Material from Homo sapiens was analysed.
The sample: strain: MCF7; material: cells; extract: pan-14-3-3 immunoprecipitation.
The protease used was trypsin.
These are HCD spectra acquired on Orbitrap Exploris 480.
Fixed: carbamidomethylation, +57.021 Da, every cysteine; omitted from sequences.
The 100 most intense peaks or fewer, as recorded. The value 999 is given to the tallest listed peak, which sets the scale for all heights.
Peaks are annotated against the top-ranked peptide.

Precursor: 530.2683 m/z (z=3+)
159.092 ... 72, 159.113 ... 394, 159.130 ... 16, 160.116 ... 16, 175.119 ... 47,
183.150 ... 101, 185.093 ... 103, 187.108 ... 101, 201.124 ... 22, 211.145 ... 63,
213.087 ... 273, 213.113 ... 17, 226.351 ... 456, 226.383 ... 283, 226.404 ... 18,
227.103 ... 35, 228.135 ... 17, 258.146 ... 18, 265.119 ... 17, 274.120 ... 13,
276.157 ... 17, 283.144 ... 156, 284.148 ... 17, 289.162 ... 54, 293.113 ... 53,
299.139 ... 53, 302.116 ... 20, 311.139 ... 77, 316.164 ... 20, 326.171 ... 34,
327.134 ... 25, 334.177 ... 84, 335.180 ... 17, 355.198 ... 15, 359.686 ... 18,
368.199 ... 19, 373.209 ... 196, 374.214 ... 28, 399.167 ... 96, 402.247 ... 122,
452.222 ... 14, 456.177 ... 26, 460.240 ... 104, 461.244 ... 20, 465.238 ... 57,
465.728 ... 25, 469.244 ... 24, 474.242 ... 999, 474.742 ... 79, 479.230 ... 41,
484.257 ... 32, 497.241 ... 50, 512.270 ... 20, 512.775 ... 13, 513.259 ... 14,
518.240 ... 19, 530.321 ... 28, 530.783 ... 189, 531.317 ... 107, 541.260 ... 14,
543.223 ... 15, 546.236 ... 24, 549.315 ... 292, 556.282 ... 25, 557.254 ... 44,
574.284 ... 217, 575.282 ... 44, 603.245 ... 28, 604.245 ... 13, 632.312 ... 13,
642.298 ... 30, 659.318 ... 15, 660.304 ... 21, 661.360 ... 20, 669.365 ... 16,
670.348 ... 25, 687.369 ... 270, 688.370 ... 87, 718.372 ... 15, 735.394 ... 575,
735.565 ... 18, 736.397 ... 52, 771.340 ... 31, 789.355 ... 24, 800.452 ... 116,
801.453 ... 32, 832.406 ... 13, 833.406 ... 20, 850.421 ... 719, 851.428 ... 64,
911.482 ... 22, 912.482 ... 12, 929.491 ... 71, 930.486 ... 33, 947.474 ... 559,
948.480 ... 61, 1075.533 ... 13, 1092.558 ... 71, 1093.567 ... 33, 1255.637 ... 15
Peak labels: a2 (159.11); a2 isotope (160.12); b2 (187.11); y2-H2O (258.15); y2 (276.16); b3-H2O (316.16); b3 (334.18); b3 isotope (335.18); y3-H2O (355.20); y3 (373.21); y3 isotope (374.21); int. YYE (456.18); y4 (460.24); y4 isotope (461.24); a4 (469.24); b4-H2O (479.23); b4 (497.24); y5-NH3 (557.25); y5 (574.28); y5 isotope (575.28); int. FYYE (603.25); int. FYYE isotope (604.25); a5 (632.31); b5-H2O (642.30); b5 (660.30); y6-H2O (669.37); y6-NH3 (670.35); y6 (687.37); y6 isotope (688.37); b6-H2O (771.34); b6 (789.36); y7 (800.45); y7 isotope (801.45); y8-H2O (911.48); y8-H2O isotope (912.48); y8 (929.49); y9-NH3 (1075.53); y9 (1092.56); y9 isotope (1093.57)
Top candidate: SVFYYEILNSPEK, almost certain, 99%
Elemental formula: C75H109N15O23 | Calculated monoisotopic mass: 1587.7821 Da | Precursor error: +0.6 ppm | Intensity explained: 27% | Cleavages seen: 10 of 12 | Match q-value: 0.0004 | Specificity: one end was not made by the enzyme